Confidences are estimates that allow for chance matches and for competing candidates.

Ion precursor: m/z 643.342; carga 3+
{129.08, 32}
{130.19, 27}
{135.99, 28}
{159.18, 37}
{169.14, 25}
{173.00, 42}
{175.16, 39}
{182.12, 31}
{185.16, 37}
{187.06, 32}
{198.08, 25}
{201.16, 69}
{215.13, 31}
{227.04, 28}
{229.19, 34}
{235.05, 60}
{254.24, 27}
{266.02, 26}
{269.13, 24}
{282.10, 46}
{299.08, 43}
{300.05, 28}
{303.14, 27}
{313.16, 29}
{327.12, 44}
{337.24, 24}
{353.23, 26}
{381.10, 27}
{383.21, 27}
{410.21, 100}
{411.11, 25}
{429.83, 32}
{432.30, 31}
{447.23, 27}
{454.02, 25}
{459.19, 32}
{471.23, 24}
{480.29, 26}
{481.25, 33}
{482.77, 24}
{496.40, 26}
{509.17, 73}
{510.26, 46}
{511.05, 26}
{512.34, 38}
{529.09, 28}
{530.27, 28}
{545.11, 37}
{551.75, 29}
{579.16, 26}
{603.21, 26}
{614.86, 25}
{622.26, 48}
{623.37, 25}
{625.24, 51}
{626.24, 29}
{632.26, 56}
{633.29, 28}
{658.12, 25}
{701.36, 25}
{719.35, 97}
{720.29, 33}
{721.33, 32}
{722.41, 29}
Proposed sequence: [Gln->pyro-Glu]-QGIQVLVSTSNVSSLEGAR
Reliability: almost certain
Chemical formula: C81H138N24O30
Calculated monoisotopic mass: 1927.0011 Da
Explained intensity: 32%
From protein: Fatty acid synthase (Fasn, P19096)
Residues: 1928-1946
Organism: Mus musculus
Neutral mass: 1927.004 Da
Interpreted peaks: 175.16 y1 | 303.14 y3 | 432.30 y4 | 545.11 y5 | 632.26 y6 | 719.35 y7 | 169.14 b2 | 282.10 b3 | 410.21 b4 | 509.17 b5 | 622.26 b6 | 701.36 y14-H2O^2 or y7-H2O | 411.11 b4 13C | 623.37 b6 13C | 633.29 y6 13C | 720.29 y7 13C

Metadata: The sample derives from Mus musculus. The sample: material: endothelial cells. Acquisition was done on Orbitrap Fusion Lumos. Expect fragment mass errors of up to 0.5 m/z.